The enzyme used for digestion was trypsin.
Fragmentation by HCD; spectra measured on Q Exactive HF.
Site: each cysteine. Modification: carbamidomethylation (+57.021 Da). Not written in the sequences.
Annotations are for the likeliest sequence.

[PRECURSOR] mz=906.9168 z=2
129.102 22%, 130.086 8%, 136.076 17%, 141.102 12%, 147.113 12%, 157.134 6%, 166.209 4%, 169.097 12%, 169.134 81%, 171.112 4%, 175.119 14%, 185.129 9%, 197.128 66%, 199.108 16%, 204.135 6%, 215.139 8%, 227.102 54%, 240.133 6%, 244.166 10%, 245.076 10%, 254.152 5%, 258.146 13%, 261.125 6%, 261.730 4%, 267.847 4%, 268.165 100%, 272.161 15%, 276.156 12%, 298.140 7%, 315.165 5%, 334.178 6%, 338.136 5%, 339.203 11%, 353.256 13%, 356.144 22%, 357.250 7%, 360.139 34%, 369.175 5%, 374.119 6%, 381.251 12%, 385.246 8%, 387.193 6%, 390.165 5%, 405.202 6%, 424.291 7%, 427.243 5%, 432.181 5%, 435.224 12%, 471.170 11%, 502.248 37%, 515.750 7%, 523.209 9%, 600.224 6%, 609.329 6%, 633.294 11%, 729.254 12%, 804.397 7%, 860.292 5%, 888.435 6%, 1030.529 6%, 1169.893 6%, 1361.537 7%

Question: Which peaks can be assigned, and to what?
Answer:
mz,ion
147.113,y1+ +K
276.156,y2+ +E
405.202,y3+ +E
502.248,y4+ +P
633.294,y5+ +M
1361.537,y11+
197.128,b2+ +PV
268.165,b3+ +A
381.251,b4+ +L
129.102,y1-H2O+
130.086,y1-NH3+
258.146,y2-H2O+
387.193,y3-H2O+
169.134,a2+
353.256,a4+
141.102,internal-AP-CO
157.134,internal-AL-CO
169.097,internal-AP
171.112,internal-VA
185.129,internal-AL
199.108,internal-PE-CO
227.102,internal-PE
245.076,internal-ED
298.140,internal-APE
338.136,internal-PEE-H2O
356.144,internal-PEE
374.119,internal-EED
471.170,internal-PEED
729.254,internal-PEEDEE

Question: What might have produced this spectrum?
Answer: PVALAPEEDEEMPEEK
Assignment confidence: 99%

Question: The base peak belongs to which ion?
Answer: m/z 268.165 is b3+: the first 3 residues (PVA), charge 1+.